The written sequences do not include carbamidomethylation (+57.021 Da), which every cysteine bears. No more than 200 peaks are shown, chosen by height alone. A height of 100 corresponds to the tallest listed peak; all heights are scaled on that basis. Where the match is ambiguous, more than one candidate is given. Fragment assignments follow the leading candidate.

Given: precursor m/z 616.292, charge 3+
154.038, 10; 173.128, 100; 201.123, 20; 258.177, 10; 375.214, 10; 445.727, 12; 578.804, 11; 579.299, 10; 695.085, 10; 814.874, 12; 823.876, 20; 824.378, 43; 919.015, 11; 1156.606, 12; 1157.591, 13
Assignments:
1156.606  y10
578.804  y10^2+
823.876  y15^2+
201.123  b2
814.874  y15-H2O^2+
173.128  a2
Possible identities:
1. TVDTGGCPTERETPQAK (prob. 60%)
Observed mass: 1845.854 Da

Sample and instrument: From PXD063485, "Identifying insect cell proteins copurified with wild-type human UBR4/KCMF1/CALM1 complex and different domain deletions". Material from Trichoplusia ni was analysed. The sample: strain: High Five cells; material: purified recombinant human UBR4/KCMF1/CALM1 complex with copurified insect proteins; extract: HisTrap affinity and size-exclusion purification. Enzymatic digestion was performed using trypsin. Measured on Orbitrap Exploris 480 (HCD).